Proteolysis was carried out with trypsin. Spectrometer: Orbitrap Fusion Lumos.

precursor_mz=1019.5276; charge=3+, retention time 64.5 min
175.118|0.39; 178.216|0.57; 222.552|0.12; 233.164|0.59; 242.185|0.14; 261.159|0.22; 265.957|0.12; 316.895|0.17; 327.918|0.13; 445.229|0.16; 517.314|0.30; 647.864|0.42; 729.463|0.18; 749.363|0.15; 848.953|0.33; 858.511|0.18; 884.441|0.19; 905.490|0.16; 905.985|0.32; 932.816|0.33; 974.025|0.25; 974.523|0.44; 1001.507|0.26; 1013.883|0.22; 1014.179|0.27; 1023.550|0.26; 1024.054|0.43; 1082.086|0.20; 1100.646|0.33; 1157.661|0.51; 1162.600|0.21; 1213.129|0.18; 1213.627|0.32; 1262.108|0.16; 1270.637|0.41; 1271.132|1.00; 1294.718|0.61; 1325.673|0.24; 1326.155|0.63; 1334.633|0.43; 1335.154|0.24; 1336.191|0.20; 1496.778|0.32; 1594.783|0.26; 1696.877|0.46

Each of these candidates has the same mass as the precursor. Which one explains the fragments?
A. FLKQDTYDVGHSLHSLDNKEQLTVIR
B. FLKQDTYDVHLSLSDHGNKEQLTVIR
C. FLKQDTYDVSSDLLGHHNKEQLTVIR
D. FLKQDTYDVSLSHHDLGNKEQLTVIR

B, sequence FLKQDTYDVHLSLSDHGNKEQLTVIR. The b and y ions that match come to 11 for A, 18 for B, 11 for C and 12 for D.

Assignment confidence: 99%
Peak identities: 175.12 is y1, 233.16 is a2, 242.19 is int LK, 261.16 is b2, 517.31 is b4, 647.86 is y11^2, 729.46 is y6, 848.95 is y15^2, 858.51 is y7, 905.49 is y16^2, 905.99 is y16^2 13C, 932.82 is y24^3, 974.03 is y17^2, 974.52 is y17^2 13C, 1023.55 is y18^2, 1024.05 is y18^2 13C, 1100.65 is y9, 1157.66 is y10, 1162.60 is y20^2, 1213.13 is y21^2, 1213.63 is y21^2 13C, 1262.11 is y22-NH3^2, 1270.64 is y22^2, 1271.13 is y22^2 13C, 1294.72 is y11, 1325.67 is y23-H2O^2, 1326.16 is y23-NH3^2, 1496.78 is y13, 1696.88 is y15